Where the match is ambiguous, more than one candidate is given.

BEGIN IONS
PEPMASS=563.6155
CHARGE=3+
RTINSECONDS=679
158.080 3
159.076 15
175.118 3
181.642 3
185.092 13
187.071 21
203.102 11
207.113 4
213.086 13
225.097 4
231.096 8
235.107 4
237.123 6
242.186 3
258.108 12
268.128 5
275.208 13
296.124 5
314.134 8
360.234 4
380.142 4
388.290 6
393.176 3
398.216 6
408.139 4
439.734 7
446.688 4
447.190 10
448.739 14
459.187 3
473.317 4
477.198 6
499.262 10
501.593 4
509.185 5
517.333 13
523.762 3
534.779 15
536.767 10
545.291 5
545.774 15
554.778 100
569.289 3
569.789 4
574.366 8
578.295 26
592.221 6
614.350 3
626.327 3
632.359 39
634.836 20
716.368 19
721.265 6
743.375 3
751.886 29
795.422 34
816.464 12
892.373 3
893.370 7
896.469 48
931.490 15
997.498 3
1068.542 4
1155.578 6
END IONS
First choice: GEAYISHDGGQTIK(cam)R - 0.90
Modifications: carbamidomethylation on K14
Calculated mass: 1687.8278 Da
Share of listed intensity explained: 32%
Bond coverage: 11 of 14
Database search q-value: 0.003
Protein match: Vacuolar protein sorting/targeting protein VPS10 (PEP1, P32319)
Position in protein: 761-775
Stretches of unproven order: G1-E2, G9-Q11
Matched peaks: {"y1 +R": 175.118, "y2 +K(cam)": 360.234, "y3 +I": 473.317, "y4 +T": 574.366, "y7 +GGQ": 816.464, "y8 +D": 931.490, "y9 +H": 1068.542, "y9(2+)": 534.779, "y10 +S": 1155.578, "y10(2+)": 578.295, "y11(2+) +I": 634.836, "y12(2+) +Y": 716.368, "y13(2+) +A": 751.886, "y13(3+)": 501.593, "b2 +GE": 187.071, "b3 +A": 258.108, "y10-H2O(2+)": 569.289, "y11-NH3(2+)": 626.327, "y13-NH3(2+)": 743.375, "a2": 159.076, "y10-H2O(2+) iso1": 569.789}

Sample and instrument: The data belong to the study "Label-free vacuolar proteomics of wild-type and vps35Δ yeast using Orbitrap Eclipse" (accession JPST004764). The biological source of the sample is Saccharomyces cerevisiae. Sample details: strain: BY4741; material: isolated vacuoles; genotype: vps35 deletion; time: stationary phase. Proteolysis was carried out with trypsin. Fragmentation: HCD; instrument: Orbitrap Eclipse.